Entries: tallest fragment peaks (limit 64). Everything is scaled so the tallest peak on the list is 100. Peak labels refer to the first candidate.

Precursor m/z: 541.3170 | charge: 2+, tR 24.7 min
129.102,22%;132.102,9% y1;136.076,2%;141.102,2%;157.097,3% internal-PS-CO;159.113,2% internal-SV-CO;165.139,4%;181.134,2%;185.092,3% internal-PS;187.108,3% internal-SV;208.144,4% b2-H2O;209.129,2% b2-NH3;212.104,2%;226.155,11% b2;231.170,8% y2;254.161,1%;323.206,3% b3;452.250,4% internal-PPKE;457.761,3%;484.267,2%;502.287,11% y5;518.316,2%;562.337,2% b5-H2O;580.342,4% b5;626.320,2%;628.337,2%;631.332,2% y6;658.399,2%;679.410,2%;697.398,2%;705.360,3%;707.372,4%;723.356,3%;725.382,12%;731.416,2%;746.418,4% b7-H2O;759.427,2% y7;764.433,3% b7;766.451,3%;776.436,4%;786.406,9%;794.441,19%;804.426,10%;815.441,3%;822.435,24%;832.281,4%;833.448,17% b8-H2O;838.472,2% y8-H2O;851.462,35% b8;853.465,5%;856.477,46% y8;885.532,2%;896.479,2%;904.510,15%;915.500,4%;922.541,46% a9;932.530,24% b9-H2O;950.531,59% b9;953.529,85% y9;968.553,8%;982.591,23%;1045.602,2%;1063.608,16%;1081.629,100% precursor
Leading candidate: KPPKEPSSVL (confidence 99%)
PTMs: none | Calculated monoisotopic mass: 1080.6179 Da | Matched intensity: 68% | Neutral mass: 1080.619 Da | Order not shown by the fragments: P6-S7

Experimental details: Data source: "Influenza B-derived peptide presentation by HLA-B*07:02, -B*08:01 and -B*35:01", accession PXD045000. Material from Homo sapiens was analysed. Sample conditions: strain: C1R.B*07:02; material: B-lymphoblastoid cells; genotype: transfected with HLA-B*07:02; treatment: uninfected; extract: HLA class I peptides immunopurified with W6/32 antibody; fraction: pool 2. The peptides were not produced by a protease digestion step. MS used: Q Exactive.